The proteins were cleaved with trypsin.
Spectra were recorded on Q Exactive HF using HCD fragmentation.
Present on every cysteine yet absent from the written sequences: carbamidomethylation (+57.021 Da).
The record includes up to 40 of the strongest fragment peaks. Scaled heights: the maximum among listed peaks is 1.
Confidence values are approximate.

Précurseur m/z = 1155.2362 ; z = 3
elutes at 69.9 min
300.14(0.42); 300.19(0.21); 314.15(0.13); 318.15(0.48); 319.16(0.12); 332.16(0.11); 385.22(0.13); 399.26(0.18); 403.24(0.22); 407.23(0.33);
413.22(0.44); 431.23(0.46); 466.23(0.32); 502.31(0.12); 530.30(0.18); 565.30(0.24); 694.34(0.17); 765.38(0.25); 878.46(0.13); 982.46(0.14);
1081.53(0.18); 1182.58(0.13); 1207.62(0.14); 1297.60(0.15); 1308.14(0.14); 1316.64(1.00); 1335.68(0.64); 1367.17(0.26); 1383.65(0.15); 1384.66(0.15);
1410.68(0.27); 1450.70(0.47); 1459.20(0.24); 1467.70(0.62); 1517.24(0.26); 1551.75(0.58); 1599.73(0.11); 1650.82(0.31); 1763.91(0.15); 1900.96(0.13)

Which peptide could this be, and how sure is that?
- VMSLVNSTPEFTEQHLVTN[Deamidated]GASELLAEVFGDK	99%

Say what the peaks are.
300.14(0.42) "b3-H2O"; 300.19(0.21) "internal SLV"; 314.15(0.13) "internal MSL-H2O"; 318.15(0.48) "b3"; 319.16(0.12) "y3"; 332.16(0.11) "internal MSL"; 385.22(0.13) "none"; 399.26(0.18) "none"; 403.24(0.22) "a4"; 407.23(0.33) "none";
413.22(0.44) "b4-H2O"; 431.23(0.46) "b4"; 466.23(0.32) "y4"; 502.31(0.12) "a5"; 530.30(0.18) "b5"; 565.30(0.24) "y5"; 694.34(0.17) "y6"; 765.38(0.25) "y7"; 878.46(0.13) "y8"; 982.46(0.14) "none";
1081.53(0.18) "none"; 1182.58(0.13) "none"; 1207.62(0.14) "y11"; 1297.60(0.15) "none"; 1308.14(0.14) "y24-NH3++"; 1316.64(1.00) "y24++"; 1335.68(0.64) "y13"; 1367.17(0.26) "y25++"; 1383.65(0.15) "none"; 1384.66(0.15) "none";
1410.68(0.27) "y26++"; 1450.70(0.47) "y14"; 1459.20(0.24) "y27-NH3++"; 1467.70(0.62) "y27++"; 1517.24(0.26) "y28++"; 1551.75(0.58) "y15"; 1599.73(0.11) "none"; 1650.82(0.31) "y16"; 1763.91(0.15) "y17"; 1900.96(0.13) "y18"